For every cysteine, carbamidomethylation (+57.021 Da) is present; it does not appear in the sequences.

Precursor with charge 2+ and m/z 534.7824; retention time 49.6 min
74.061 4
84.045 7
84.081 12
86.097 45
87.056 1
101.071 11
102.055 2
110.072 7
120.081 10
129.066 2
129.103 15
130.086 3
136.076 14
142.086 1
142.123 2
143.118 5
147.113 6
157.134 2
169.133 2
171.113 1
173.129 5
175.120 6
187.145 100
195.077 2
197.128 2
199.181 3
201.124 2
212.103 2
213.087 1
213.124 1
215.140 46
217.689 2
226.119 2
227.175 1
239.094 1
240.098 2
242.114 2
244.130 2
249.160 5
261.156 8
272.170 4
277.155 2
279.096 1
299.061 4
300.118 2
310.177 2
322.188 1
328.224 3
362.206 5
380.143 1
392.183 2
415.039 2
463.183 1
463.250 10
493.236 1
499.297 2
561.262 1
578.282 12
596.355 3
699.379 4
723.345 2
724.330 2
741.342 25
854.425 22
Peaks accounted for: none
Sequence: unknown

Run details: In terms of species, the sample is from Homo sapiens. Sample details: material: wound fluid; clinical group: fingertip amputation wound; treatment: silicone finger cap. enzyme=trypsin. MS/MS acquired on Q Exactive HF.